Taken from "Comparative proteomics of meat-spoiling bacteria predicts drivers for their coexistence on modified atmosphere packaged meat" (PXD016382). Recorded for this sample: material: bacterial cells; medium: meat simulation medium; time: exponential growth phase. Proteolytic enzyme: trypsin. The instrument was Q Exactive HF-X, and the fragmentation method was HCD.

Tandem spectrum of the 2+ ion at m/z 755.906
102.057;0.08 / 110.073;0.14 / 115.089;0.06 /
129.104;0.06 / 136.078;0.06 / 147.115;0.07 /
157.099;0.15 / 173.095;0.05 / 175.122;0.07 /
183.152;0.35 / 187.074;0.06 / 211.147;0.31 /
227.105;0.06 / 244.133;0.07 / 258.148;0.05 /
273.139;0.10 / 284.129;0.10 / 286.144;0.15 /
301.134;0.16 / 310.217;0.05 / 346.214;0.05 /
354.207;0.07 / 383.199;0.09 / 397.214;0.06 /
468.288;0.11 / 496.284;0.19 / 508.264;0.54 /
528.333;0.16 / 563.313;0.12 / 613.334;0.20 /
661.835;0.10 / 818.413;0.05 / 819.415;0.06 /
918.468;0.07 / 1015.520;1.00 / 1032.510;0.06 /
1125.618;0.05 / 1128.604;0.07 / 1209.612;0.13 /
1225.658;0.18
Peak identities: y9 = 1015.520; y9 2+ = 508.264; PL-CO internal = 183.152; PL internal = 211.147; y11 2+ = 613.334; b5 = 496.284; y11 = 1225.658; b2 = 157.099; b3 = 286.144; a5 = 468.288; GEP internal = 284.129; b4 = 383.199; imm E = 102.057; y1 = 147.115; y8 = 918.468; y10 = 1128.604; GEPL internal = 397.214; GE internal = 187.074; EP internal = 227.105; a2 = 129.104; y3 = 346.214; a3 = 258.148
First choice: VGEPLPSENELAQK [high]
Mods: none; Molecular formula: C65H107N17O24; Theoretical neutral mass: 1509.7675 Da; Matched intensity: 72%; Bond coverage: 7 of 13; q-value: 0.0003; Taxon: Brochothrix thermosphacta